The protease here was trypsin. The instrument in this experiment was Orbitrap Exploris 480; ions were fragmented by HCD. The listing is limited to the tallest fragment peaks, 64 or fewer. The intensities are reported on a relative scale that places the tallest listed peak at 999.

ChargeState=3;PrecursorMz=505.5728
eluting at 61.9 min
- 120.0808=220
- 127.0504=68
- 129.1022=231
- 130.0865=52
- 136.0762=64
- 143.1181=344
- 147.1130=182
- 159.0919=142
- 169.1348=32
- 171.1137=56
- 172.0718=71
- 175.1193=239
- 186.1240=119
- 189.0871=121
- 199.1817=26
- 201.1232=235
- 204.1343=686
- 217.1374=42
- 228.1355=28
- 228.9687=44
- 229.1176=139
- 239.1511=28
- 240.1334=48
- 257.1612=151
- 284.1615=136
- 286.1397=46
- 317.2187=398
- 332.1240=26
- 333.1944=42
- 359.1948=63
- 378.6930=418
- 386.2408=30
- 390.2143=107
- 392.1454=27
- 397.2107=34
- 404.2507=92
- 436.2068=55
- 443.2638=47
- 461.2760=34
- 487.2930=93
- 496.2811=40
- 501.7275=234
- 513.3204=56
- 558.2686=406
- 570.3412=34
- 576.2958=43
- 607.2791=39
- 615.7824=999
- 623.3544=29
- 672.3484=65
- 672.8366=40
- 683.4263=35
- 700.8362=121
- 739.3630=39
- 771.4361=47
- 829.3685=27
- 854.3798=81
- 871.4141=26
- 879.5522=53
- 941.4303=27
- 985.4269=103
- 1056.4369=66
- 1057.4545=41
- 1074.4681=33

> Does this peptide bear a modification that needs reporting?
No, there is none to report.

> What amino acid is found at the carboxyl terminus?
Arginine, symbol R.

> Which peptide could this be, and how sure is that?
#1 GGGIDIMDYFRDR, confident

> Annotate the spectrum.
Imm-F at 120.0808, Imm-Y at 136.0762, int GI-CO at 143.1181, int GI at 171.1137, b3 at 172.0718, y1 at 175.1193, int ID-CO at 201.1232, int GGI at 228.1355, int ID at 229.1176, int GID at 286.1397, y5 2+ at 378.6930, y6 2+ at 436.2068, y7 2+ at 501.7275, y8 2+ at 558.2686, y9 2+ at 615.7824, y11 2+ at 700.8362, y6-NH3 at 854.3798, y6 at 871.4141, y7-NH3 at 985.4269